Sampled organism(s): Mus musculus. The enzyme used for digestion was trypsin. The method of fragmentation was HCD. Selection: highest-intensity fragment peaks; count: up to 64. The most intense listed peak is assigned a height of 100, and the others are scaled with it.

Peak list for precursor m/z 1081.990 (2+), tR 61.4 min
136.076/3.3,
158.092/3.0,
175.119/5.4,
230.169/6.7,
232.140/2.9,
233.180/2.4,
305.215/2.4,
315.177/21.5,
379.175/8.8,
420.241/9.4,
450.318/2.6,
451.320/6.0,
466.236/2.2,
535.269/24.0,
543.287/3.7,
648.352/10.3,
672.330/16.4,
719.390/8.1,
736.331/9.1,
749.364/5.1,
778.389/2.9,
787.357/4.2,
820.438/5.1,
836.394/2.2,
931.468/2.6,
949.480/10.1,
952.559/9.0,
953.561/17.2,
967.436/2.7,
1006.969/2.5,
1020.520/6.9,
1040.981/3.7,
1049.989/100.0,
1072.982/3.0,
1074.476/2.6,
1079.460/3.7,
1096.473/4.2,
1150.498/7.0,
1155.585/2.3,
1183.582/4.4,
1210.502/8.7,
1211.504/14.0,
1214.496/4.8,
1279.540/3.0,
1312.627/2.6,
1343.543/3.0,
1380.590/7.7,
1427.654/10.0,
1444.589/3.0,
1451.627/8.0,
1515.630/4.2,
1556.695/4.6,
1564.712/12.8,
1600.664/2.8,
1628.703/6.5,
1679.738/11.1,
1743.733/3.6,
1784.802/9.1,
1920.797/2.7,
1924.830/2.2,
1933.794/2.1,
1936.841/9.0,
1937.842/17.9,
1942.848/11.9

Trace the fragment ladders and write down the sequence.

Precursor at m/z 1081.990 and 2+, hence neutral mass 2161.965 Da.

y ladder from the C-terminus, baseline water + proton = 19.018:
y1 175.119: +156.101 = R
y2 232.140: +57.021 = G
y3 379.175: +147.035 = M(+15.99)
y? 736.331: +357.156 = residues left unassigned
y? 1214.496: +478.165 = residues left unassigned
y? 1343.543: +129.047 = E
y? 1444.589: +101.046 = T
y? 1515.630: +71.041 = A
y? 1628.703: +113.073 = L/I
y? 1743.733: +115.030 = D
Beyond the last y ion, up to the whole peptide (MH+): 419.24 = D with the terminal +304.21

b series, N-terminal residue first, counted from a proton (1.007):
b1 420.241: +419.234 = D with the terminal +304.21
b2 535.269: +115.028 = D
b3 648.352: +113.083 = L/I
b4 719.390: +71.038 = A
b5 820.438: +101.048 = T
b6 949.480: +129.042 = E
b7 1020.520: +71.040 = A
b8 1183.582: +163.062 = Y
b9 1312.627: +129.045 = E
b10 1427.654: +115.027 = D
b11 1556.695: +129.041 = E
b13 1784.802: +228.107 = a gap, perhaps D + L/I, or E + V, or M + P
From the last b ion up to MH+ less water: 360.16 = residues left unassigned

From these steps alone: [+304.2071]-DDLATEAYEDE[228.107 Da]M[+15.9949]GR. Any L could be I.

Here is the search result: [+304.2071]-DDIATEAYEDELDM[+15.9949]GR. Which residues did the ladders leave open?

LD weighs 228.111, for the gap of 228.107.
Whole peptide: calculated 2161.965 Da, measured 2161.965.

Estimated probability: 99%
What each peak is: 175.119 -> y1 +R, 232.140 -> y2 +G, 379.175 -> y3 +M[+15.9949], 736.331 -> y6 +ELD, 1214.496 -> y10, 1343.543 -> y11 +E, 1444.589 -> y12 +T, 1515.630 -> y13 +A, 1628.703 -> y14 +I, 1743.733 -> y15 +D, 420.241 -> b1 +[+304.2071]-D, 535.269 -> b2 +D, 648.352 -> b3 +I, 719.390 -> b4 +A, 820.438 -> b5 +T, 949.480 -> b6 +E, 1020.520 -> b7 +A, 1183.582 -> b8 +Y, 1312.627 -> b9 +E, 1427.654 -> b10 +D, 1556.695 -> b11 +E, 1784.802 -> b13 +LD, 158.092 -> y1-NH3, 315.177 -> y3-CH4SO, 543.287 -> y5-CH4SO, 672.330 -> y6-CH4SO, 787.357 -> y7-CH4SO, 1079.460 -> y9-CH4SO, 1150.498 -> y10-CH4SO, 1279.540 -> y11-CH4SO, 1380.590 -> y12-CH4SO, 1451.627 -> y13-CH4SO, 1564.712 -> y14-CH4SO, 1679.738 -> y15-CH4SO, 931.468 -> b6-H2O, 1155.585 -> a8, 1049.989 -> precursor-CH4SO^2, 1072.982 -> precursor-H2O^2, 136.076 -> Y immonium, 305.215 -> tag ion